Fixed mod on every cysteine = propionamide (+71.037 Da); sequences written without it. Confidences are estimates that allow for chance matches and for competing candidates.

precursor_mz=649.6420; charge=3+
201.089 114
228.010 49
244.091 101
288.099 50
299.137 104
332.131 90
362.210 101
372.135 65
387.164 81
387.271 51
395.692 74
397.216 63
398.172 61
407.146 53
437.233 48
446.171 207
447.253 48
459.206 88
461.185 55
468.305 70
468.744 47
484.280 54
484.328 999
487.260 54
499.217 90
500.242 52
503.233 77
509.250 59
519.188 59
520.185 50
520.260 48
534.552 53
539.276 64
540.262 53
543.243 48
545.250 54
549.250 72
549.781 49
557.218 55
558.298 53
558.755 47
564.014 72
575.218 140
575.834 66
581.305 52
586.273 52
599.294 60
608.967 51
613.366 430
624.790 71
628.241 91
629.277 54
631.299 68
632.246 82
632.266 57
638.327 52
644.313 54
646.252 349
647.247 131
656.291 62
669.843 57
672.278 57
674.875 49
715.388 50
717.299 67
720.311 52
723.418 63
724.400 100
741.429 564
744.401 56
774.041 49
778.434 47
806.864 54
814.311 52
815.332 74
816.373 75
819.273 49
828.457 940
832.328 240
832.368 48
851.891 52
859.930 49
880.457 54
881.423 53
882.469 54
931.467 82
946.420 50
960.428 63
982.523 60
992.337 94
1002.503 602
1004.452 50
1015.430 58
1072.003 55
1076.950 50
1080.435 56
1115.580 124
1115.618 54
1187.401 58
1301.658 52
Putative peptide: DAGMAEAWLCSQEPLVR
Probability correct: 0.99
Molecular formula: C83H131N23O27S2 | Precursor error: +0.8 ppm | Share of listed intensity explained: 55% | Bond coverage: 11 of 16 | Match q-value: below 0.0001 | Residues whose order the peaks leave open: D1-G3, M4-A5, L15-R17
Explained peaks: 387.271 is y3 | 484.328 is y4 | 613.366 is y5 | 741.429 is y6 | 828.457 is y7 | 1002.503 is y8 | 1115.580 is y9 | 558.298 is y9++ | 1301.658 is y10 | 244.091 is b3 | 446.171 is b5 | 575.218 is b6 | 646.252 is b7 | 832.328 is b8 | 723.418 is y6-H2O | 724.400 is y6-NH3 | 362.210 is y6-H2O++ | 549.781 is y9-NH3++ | 628.241 is b7-H2O | 814.311 is b8-H2O | 201.089 is int. AE | 387.164 is int. EAW | 519.188 is int. CSQE | 545.250 is int. AWLC

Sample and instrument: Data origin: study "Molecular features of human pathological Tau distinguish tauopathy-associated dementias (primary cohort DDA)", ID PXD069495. Source organism: Homo sapiens. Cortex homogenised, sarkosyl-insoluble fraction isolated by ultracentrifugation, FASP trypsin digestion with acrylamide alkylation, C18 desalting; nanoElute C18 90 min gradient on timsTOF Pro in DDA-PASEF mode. Sample details: material: cerebral cortex; clinical group: Alzheimer disease; extract: sarkosyl-insoluble fraction. The proteins had been digested by trypsin. MS used: timsTOF Pro.